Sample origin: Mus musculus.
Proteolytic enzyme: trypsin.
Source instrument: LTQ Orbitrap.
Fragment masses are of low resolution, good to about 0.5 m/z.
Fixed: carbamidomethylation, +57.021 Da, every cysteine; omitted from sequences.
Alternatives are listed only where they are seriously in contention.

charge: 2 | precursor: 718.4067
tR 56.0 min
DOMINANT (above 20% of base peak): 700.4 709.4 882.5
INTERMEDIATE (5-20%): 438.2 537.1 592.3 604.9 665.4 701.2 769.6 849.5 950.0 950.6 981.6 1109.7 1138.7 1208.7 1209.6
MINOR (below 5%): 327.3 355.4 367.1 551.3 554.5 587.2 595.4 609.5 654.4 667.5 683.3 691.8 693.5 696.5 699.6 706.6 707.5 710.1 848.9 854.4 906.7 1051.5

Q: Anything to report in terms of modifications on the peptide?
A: Yes, the peptide carries a heavy SILAC label on K14.

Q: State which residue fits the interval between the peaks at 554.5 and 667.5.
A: Between the peaks lies a gap of 113.0, matching leucine or isoleucine (L/I), for which the residue mass is 113.1.

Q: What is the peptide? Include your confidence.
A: QVVGAVIDEGLTTK(+6)
Conf.: confident, 99%
Runners-up: n/a

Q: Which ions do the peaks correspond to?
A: 327.3 b3; 355.4 y3; 367.1 b4-NH3; 438.2 b5-NH3; 554.5 b6; 604.9 y12^2+; 654.4 y6; 667.5 b7; 709.4 precursor-H2O^2+; 769.6 y7; 882.5 y8; 950.6 b10-H2O; 981.6 y9; 1109.7 y11; 1208.7 y12; 1209.6 y12 isotope

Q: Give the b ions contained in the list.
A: b3, b6 and b7.